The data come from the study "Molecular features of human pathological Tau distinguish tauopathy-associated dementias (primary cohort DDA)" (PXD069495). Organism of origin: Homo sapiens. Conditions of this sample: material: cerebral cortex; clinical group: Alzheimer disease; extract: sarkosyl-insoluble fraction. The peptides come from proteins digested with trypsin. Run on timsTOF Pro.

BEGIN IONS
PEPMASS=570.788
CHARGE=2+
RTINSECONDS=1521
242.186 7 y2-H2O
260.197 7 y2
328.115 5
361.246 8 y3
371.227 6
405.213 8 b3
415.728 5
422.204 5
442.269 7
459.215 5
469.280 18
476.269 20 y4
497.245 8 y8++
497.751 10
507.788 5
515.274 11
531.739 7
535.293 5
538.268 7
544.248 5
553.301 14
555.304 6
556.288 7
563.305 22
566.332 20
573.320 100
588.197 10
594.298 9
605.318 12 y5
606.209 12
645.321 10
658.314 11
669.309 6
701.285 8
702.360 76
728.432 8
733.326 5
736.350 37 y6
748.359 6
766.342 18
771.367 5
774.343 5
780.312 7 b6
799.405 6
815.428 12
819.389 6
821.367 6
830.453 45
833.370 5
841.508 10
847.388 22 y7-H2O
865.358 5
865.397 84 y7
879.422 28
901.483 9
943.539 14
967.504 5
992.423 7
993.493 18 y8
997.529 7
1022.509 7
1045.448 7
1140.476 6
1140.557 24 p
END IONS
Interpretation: FKEMEDTIK (prob. 99%)
Mods: none; Monoisotopic mass: 1139.5533 Da; Share of listed intensity explained: 29%; Cleavages seen: 7 of 8; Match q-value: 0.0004; Protein: Dystonin (DST, Q03001); Residues the ladder does not order: I8-K9